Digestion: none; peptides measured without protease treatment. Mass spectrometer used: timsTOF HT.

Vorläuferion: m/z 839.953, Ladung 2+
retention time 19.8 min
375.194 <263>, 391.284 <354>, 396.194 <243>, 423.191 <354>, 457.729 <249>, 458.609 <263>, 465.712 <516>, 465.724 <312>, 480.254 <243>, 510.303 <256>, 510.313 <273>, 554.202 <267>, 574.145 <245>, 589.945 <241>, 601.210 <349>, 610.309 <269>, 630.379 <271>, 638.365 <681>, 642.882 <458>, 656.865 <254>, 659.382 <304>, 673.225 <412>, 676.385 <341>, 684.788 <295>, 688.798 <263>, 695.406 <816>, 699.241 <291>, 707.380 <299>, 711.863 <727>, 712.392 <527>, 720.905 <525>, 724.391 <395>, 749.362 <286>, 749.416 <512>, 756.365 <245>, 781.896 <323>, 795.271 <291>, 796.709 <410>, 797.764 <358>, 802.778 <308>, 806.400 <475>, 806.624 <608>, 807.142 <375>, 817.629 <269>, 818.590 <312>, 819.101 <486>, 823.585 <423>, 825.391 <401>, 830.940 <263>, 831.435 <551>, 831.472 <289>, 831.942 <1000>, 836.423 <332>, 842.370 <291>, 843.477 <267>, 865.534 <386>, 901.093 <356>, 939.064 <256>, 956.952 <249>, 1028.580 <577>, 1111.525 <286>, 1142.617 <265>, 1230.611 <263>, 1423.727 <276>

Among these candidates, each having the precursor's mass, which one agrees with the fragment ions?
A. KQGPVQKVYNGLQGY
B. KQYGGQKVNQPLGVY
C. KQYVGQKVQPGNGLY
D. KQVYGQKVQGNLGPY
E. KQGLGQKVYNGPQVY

KQGPVQKVYNGLQGY, labeled A. Number of matched b and y ions: 10 for A, 2 for B, 2 for C, 2 for D and 2 for E.

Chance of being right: 99%
Fragment assignments: 480.254 y4+ | 510.303 b5+ | 638.365 b6+ | 656.865 b12++ | 711.863 y13++ | 712.392 b13-NH3++ | 720.905 b13++ | 749.416 b14++ | 830.940 precursor-H2O++ | 831.435 precursor-NH3++ | 831.942 precursor-NH3++ isotope | 865.534 b8+ | 1028.580 b9+ | 1142.617 b10+